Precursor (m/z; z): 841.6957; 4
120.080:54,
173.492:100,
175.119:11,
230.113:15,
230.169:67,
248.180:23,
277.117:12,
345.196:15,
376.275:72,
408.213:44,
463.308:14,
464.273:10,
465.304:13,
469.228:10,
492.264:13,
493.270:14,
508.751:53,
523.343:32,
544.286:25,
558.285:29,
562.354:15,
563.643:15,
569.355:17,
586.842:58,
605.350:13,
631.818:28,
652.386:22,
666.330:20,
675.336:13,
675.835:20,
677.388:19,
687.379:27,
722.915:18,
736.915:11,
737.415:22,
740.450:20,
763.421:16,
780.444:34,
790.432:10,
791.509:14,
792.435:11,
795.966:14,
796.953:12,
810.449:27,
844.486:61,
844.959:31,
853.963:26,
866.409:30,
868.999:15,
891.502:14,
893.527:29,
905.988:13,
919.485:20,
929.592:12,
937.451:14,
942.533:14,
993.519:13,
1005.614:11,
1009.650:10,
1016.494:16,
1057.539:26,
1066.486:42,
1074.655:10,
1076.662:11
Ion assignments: 376.275: y1 +K(+229.16), 523.343: y2 +F, 652.386: y3 +E, 780.444: y4 +Q, 893.527: y5 +I, 929.592: b4, 465.304: b4²⁺, 586.842: b7²⁺ +GAN(+0.98), 687.379: b9²⁺ +SN, 736.915: b10²⁺ +V, 810.449: b11²⁺ +F, 853.963: b12²⁺ +S, 919.485: b13²⁺ +M, 1057.539: b15²⁺ +FE, 763.421: y4-NH3, 844.959: b12-H2O²⁺, 120.080: F immonium, 230.169: cleaved tag
Sequence: (+229.16)-K(+229.16)RADGAN(+0.98)SNVFSMFEQTQIQEFK(+229.16)
Probability: 95%
Mods: a TMT 6/10/11-plex tag on the N-terminus, a TMT 6/10/11-plex tag on K1, deamidation on N7 and a TMT 6/10/11-plex tag on K23 | Elemental formula: C140[13C]12H238N35[15N]3O45S | Monoisotopic mass: 3362.7538 Da | Explained intensity: 38%

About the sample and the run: Species: Sus scrofa domesticus. Conditions of this sample: strain: Large White; material: myocardial tissue. Digest: trypsin. Instrument and fragmentation method: Orbitrap Fusion, HCD.